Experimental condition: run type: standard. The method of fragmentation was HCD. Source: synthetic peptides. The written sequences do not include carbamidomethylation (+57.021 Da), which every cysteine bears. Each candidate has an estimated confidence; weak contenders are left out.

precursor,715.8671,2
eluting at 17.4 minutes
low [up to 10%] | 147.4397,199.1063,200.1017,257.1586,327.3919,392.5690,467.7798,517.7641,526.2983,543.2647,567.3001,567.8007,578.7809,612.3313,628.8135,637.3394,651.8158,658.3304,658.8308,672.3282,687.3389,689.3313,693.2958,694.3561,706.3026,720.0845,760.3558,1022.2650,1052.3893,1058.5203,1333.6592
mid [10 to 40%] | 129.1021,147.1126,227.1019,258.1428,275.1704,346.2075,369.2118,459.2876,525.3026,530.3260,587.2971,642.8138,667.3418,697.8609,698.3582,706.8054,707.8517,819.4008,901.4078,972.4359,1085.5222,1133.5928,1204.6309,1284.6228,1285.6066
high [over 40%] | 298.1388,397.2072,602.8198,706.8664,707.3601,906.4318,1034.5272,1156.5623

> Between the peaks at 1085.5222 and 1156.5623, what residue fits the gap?
The residue matching the gap of 71.0401 is alanine (A), residue mass 71.0371.

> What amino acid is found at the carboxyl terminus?
Lysine, K.

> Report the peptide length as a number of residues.
13 residues.

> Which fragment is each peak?
129.10 y1-H2O, 147.11 y1, 199.11 a2, 200.10 int. AQ, 227.10 b2, 257.16 y2-H2O, 258.14 y2-NH3, 275.17 y2, 298.14 b3, 346.21 y3, 369.21 a4, 397.21 b4, 459.29 y4, 517.76 y9^2, 525.30 b5, 530.33 y5, 543.26 b10^2, 567.30 y10^2, 578.78 b11^2, 602.82 y11^2, 612.33 b6, 642.81 b12^2, 658.33 y12-H2O^2, 658.83 y12-NH3^2, 667.34 y12^2, 706.87 parent-H2O^2, 707.36 parent-NH3^2, 819.40 y7, 901.41 b8, 906.43 y8, 972.44 b9, 1034.53 y9, 1085.52 b10, 1133.59 y10, 1156.56 b11, 1204.63 y11, 1284.62 b12

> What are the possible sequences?
1) PEAVKSCEALAQK, 0.99